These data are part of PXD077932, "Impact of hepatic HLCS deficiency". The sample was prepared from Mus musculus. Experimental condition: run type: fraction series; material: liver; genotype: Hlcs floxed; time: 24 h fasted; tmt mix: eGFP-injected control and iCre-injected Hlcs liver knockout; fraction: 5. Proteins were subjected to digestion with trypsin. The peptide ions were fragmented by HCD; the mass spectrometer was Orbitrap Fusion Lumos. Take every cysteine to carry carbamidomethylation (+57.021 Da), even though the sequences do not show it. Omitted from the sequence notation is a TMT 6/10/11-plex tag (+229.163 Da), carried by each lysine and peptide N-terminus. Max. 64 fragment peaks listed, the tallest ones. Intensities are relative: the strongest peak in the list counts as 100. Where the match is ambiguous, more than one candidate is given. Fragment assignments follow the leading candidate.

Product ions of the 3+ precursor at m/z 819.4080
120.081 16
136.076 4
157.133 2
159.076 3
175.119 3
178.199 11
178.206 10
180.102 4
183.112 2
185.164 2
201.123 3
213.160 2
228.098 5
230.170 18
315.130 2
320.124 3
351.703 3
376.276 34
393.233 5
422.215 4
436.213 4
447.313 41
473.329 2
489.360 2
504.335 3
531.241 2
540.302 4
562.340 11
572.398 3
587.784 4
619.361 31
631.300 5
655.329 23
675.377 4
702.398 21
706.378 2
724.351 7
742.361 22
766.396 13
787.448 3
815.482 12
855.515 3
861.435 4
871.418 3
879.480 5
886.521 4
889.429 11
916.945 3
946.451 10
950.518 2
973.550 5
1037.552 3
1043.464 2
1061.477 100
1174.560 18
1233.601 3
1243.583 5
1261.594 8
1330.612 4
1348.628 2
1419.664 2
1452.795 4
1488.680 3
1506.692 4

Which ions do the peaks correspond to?
120.081 immonium F | 136.076 immonium Y | 159.076 SA internal | 183.112 LS-18 internal | 201.123 LS internal | 230.170 intact tag | 320.124 FGD internal | 376.276 y1 | 393.233 b1 | 447.313 y2 | 540.302 b2 | 562.340 y3 | 619.361 y4 | 655.329 b3 | 702.398 y5-64 | 724.351 b4-18 | 742.361 b4 | 766.396 y5 | 815.482 y6-64 | 861.435 a5 | 871.418 b5-18 | 879.480 y6 | 886.521 y7-64 | 889.429 b5 | 946.451 b6 | 950.518 y7 | 973.550 y8-64 | 1037.552 y8 | 1043.464 b7-18 | 1061.477 b7 | 1174.560 b8 | 1233.601 a9 | 1243.583 b9-18 | 1261.594 b9 | 1330.612 b10-18 | 1348.628 b10 | 1419.664 b11 | 1488.680 b12-18 | 1506.692 b12

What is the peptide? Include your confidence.
YFDSFGDLSSASAIM[Oxidation]GN[Deamidated]AK
Confidence: firm

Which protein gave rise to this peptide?
Hemoglobin subunit beta-1 (Hbb-b1, P02088), residues 42 to 60 (not unique: other genes encoding it, 3).

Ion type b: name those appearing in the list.
b1, b2, b3, b4, b5, b6, b7, b8, b9, b10, b11 and b12.